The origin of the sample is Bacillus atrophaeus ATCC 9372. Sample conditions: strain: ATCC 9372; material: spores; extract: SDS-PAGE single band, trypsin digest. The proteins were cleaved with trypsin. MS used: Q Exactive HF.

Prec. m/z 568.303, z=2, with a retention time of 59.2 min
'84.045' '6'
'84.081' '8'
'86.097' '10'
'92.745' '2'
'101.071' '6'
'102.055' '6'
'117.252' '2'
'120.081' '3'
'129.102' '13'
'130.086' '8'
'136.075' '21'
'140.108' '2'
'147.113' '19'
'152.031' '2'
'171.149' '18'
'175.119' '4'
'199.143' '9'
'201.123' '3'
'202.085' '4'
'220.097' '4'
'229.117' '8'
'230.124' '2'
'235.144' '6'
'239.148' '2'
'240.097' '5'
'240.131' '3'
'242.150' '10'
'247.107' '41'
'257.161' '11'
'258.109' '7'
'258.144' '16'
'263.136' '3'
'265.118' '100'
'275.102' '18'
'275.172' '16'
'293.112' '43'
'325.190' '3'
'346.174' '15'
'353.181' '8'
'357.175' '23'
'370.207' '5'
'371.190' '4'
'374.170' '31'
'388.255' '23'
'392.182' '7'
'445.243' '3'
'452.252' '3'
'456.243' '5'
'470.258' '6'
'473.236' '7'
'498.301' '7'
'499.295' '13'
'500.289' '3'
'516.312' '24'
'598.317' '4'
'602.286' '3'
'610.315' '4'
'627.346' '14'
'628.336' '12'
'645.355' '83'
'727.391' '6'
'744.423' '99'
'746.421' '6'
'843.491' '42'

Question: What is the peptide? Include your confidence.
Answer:
1. EYVVEQLQK, 99%

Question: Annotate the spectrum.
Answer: 84.045 [immonium E-H2O], 84.081 [immonium K-NH3], 86.097 [immonium L/I], 101.071 [immonium Q], 102.055 [a1], 129.102 [y1-H2O], 130.086 [y1-NH3], 136.075 [immonium Y], 147.113 [y1], 171.149 [internal VV-CO], 199.143 [internal VV], 201.123 [internal VE-CO], 229.117 [internal VE], 235.144 [internal YV-CO], 240.097 [internal EQ-H2O], 242.150 [internal QL], 257.161 [y2-H2O], 258.109 [internal EQ], 258.144 [y2-NH3], 263.136 [internal YV], 265.118 [a2], 275.102 [b2-H2O], 275.172 [y2], 293.112 [b2], 353.181 [internal EQL-H2O], 357.175 [internal VEQ], 370.207 [internal QLQ], 371.190 [internal EQL], 374.170 [b3-H2O], 388.255 [y3], 392.182 [b3], 456.243 [internal VVEQ], 470.258 [internal VEQL], 473.236 [b4-H2O], 498.301 [y4-H2O], 516.312 [y4], 602.286 [b5-H2O], 627.346 [y5-H2O], 645.355 [y5], 727.391 [y6-NH3], 744.423 [y6], 843.491 [y7]

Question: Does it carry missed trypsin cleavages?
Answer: No missed cleavages.

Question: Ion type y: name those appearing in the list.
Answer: y1, y2, y3, y4, y5, y6 and y7.